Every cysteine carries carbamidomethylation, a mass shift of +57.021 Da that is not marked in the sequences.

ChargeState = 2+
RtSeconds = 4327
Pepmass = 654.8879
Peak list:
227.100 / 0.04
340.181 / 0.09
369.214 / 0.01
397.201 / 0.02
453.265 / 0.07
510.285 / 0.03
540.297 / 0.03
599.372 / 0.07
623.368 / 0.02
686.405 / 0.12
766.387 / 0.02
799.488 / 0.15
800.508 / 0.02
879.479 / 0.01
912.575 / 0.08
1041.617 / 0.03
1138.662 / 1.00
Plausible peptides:
1. GIPEILSPELLK | firm, 99%
Explained intensity: 92%
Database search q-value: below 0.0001
Precursor neutral mass: 1307.761 Da
Fragment ions: y5 (599.37), y6 (686.41), y7 (799.49), y8 (912.58), y9 (1041.62), y10 (1138.66), b4 (397.20), b5 (510.29), b6 (623.37), a4 (369.21), internal PE (227.10), internal IPEI (453.27), internal PEILS (540.30)

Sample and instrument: Proteins were proteolysed with trypsin.